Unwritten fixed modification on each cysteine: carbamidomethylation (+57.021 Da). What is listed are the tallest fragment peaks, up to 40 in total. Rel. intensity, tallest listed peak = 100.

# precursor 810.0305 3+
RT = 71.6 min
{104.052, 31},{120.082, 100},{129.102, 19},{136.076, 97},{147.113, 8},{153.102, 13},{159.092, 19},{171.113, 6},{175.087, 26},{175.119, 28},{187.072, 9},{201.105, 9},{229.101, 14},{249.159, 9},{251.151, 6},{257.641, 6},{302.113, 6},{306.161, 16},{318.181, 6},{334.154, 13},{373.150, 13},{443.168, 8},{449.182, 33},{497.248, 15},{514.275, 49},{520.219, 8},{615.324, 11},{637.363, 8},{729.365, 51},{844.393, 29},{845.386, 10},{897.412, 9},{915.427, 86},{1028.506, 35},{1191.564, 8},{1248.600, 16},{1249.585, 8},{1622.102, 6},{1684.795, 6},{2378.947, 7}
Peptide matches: {"FWDAVSDPMMGYIADNTPQNR": 0.99}
Modified residues: none
Elemental formula: C106H154N28O34S2
Theoretical neutral mass: 2427.0624 Da
Precursor mass error: +3.0 ppm
Backbone bonds with an ion: 12 of 20
Order not fixed by the main ion series: F1-W2, V5-M10, P18-N20
Peaks accounted for:
120.082,immonium F
136.076,immonium Y
915.427,y8
729.365,y6
514.275,y4
1028.506,y9
449.182,b3
104.052,immonium M
844.393,y7
175.119,y1
159.092,immonium W
306.161,a2
1248.600,y11
497.248,y4-NH3
229.101,int(PM)
334.154,b2
373.150,int(WDA)
615.324,y5
897.412,y8-H2O
201.105,int(PM-CO)
187.072,int(DA)
520.219,b4
1191.564,y10
302.113,int(WD)
257.641,y4(2+)
171.113,int(AV)

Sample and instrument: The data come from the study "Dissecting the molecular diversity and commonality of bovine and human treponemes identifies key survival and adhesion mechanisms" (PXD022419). Digestion protease: trypsin. Run on Q Exactive.